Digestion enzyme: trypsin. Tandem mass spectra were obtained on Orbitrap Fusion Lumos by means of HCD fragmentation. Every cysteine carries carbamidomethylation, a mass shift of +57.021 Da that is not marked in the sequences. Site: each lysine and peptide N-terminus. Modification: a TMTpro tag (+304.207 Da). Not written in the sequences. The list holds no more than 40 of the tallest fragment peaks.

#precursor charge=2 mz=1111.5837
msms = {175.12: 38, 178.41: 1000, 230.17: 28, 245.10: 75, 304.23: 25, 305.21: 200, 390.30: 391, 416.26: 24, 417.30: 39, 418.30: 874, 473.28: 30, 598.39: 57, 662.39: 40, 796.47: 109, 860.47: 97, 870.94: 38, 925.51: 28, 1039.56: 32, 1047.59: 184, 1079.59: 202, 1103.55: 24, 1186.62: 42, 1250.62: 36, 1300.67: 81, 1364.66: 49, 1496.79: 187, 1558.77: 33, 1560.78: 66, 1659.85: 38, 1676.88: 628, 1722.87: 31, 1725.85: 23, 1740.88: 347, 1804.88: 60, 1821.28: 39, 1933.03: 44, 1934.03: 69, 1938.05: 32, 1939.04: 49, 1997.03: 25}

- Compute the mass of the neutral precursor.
  M = (m/z − 1.00728) × 2 = 2221.153 Da.

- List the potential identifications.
  #1 IPM(ox)PVNFNEPLSM(ox)LQR (very strong)

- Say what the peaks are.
  175.12 y1 | 416.26 y3 | 860.47 y7 | 1103.55 y9 | 1250.62 y10 | 1364.66 y11 | 1560.78 y13 | 1804.88 y15 | 418.30 b1 | 662.39 b3 | 796.47 y7-CH4SO | 925.51 y8-CH4SO | 1186.62 y10-CH4SO | 1300.67 y11-CH4SO | 1496.79 y13-CH4SO | 1740.88 y15-CH4SO | 598.39 b3-CH4SO | 390.30 a1 | 1079.59 precursor-CH4SO++ | 305.21 tag ion